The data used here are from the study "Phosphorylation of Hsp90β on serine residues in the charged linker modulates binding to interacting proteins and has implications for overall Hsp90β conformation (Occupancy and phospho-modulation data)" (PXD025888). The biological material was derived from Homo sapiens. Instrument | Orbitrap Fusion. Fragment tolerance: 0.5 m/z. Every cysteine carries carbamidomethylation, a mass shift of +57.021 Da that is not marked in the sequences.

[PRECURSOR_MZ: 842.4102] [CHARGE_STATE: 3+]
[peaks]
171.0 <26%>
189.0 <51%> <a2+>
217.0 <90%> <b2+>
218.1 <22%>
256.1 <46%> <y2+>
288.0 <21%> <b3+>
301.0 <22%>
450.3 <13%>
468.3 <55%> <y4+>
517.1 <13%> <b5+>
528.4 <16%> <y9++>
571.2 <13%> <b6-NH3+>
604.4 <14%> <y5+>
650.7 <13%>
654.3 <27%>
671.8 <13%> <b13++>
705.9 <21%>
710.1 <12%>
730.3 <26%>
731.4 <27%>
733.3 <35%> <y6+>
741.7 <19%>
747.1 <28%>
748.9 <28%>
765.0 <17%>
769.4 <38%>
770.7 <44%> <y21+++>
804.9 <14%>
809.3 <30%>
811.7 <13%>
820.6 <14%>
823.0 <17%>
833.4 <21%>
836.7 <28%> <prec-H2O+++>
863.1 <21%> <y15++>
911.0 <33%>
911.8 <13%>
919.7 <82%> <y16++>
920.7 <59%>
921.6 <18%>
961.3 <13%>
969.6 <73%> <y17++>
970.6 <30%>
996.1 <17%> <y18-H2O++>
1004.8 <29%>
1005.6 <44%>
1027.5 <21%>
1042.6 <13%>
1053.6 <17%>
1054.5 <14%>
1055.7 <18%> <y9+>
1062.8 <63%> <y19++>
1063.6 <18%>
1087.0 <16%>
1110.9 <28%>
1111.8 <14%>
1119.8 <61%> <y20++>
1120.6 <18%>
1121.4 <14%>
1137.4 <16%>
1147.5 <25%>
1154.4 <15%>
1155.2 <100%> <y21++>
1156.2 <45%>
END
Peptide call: SEANDAVNSSTK(+8.01)EEK(+8.01)GEEK(+8.01)PDTK(+8.01), very high, 99%
Modified residues: a heavy SILAC label on K12, a heavy SILAC label on K15, a heavy SILAC label on K19 and a heavy SILAC label on K23
Error: +0.2 ppm
Precursor neutral mass: 2524.209 Da